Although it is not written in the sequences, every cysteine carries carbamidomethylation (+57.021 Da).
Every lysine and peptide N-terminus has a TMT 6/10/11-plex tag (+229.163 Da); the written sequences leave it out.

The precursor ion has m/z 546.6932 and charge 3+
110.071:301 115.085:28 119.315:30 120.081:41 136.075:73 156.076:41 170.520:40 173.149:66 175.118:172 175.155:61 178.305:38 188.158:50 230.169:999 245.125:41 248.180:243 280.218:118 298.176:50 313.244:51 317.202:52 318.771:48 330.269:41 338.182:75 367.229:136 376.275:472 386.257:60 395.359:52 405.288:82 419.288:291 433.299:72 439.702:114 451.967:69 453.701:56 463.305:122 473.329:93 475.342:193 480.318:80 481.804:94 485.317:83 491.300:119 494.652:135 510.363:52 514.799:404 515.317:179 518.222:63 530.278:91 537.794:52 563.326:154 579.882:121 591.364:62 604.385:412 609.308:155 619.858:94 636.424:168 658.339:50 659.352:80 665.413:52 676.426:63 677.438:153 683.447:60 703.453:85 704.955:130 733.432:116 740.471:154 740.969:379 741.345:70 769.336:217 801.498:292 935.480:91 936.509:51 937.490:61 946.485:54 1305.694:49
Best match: HLKPLQSK - 99%
Modified residues: only the fixed ones
Calculated mass: 1637.0597 Da
Precursor mass error: -1.2 ppm
Matched intensity: 32%
Backbone bonds with an ion: 6 of 7
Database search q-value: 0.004
Observed mass: 1637.058 Da
Stretches of unproven order: P4-L5
Ions assigned: 376.275 y1 +K, 463.305 y2 +S, 591.364 y3 +Q, 801.498 y5 +PL, 579.882 y6^2+ +K, 636.424 y7^2+ +L, 367.229 b1 +H, 419.288 b3^2+ +LK, 110.071 immonium H, 230.169 whole tag

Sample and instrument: Organisms in this study: Homo sapiens and Mus musculus. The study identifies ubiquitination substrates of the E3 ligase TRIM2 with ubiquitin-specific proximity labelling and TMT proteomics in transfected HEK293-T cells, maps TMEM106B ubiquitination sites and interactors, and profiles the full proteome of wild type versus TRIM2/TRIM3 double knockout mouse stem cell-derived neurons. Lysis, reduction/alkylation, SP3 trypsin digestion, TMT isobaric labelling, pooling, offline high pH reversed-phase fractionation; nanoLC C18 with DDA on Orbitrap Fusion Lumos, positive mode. Experimental condition: method: TMT isobaric labelling, high pH reversed-phase fractionation, nanoLC-MS/MS DDA; fraction: fraction 7. Cleavage enzyme: trypsin. The peptide ions were fragmented by HCD.